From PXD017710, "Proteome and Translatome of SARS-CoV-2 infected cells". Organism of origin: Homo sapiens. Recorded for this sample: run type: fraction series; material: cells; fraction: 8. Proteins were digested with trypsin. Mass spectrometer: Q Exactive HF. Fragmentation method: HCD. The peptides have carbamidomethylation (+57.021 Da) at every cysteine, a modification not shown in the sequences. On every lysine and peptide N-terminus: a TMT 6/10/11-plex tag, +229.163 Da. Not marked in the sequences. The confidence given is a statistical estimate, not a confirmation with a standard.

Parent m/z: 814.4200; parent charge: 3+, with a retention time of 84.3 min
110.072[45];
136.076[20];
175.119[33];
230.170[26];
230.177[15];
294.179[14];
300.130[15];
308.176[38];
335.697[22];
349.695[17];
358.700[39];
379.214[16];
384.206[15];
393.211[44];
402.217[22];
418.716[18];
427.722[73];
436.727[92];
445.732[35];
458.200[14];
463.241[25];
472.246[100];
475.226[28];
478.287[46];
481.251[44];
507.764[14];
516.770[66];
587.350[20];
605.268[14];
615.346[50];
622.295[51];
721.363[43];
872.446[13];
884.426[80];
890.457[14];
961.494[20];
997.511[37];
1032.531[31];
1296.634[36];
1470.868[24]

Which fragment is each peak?
175.119	y1
475.226	y5
622.295	y6
721.363	y7
884.426	y8
997.511	y9
1296.634	y12
478.287	b2
615.346	b3
308.176	b3^2+
358.700	b4^2+
402.217	b5^2+
890.457	b6
445.732	b6^2+
961.494	b7
481.251	b7^2+
1032.531	b8
516.770	b8^2+
458.200	y5-NH3
605.268	y6-NH3
349.695	b4-H2O^2+
393.211	b5-H2O^2+
872.446	b6-H2O
436.727	b6-H2O^2+
472.246	b7-H2O^2+
507.764	b8-H2O^2+
587.350	a3
300.130	internal-GNQ
110.072	H immonium
136.076	Y immonium
230.170	whole tag

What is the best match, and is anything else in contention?
TFHTSSAAIGNQLYVFGGGER
Estimated probability: 99%

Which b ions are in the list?
b2, b3, b4, b5, b6, b7 and b8.

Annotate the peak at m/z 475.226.
What appears at m/z 475.226 is y5, namely the last 5 residues (GGGER), charge 1+.